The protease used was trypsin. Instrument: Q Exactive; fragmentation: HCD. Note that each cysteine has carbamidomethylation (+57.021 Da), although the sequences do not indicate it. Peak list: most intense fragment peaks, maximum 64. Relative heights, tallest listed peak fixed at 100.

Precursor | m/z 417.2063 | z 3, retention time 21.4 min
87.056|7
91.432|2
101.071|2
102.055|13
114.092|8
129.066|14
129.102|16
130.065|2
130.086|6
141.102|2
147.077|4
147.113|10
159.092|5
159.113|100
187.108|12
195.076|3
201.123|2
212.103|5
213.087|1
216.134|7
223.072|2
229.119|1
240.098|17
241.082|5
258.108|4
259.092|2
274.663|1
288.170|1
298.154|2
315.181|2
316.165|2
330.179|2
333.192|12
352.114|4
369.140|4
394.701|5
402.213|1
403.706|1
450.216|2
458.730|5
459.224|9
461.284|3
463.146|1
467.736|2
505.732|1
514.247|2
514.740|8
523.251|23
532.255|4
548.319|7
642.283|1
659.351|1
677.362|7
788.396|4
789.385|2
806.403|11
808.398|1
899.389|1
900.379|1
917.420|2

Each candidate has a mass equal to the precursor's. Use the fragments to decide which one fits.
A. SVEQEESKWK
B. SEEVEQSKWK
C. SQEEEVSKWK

Selected: A, SVEQEESKWK. b and y ions that find a matching peak: 12 for A, 6 for B and 6 for C.

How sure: very high
Assignments:
- 101.071: Q immonium
- 102.055: E immonium
- 129.102: y_1-H2O
- 130.086: y_1-NH3
- 147.113: y_1
- 159.092: W immonium
- 159.113: a_2
- 187.108: b_2
- 201.123: int VE-CO
- 216.134: int SK
- 229.119: int VE
- 240.098: int EQ-H2O
- 241.082: int EE-H2O
- 258.108: int EQ
- 259.092: int EE
- 274.663: y_4²⁺
- 315.181: y_2-H2O
- 316.165: y_2-NH3
- 330.179: y_5-H2O²⁺
- 333.192: y_2
- 394.701: y_6-H2O²⁺
- 402.213: int SKW
- 403.706: y_6²⁺
- 458.730: y_7-H2O²⁺
- 459.224: y_7-NH3²⁺
- 461.284: y_3
- 467.736: y_7²⁺
- 523.251: y_8-H2O²⁺
- 532.255: y_8²⁺
- 548.319: y_4
- 659.351: y_5-H2O
- 677.362: y_5
- 788.396: y_6-H2O
- 806.403: y_6
- 917.420: b_8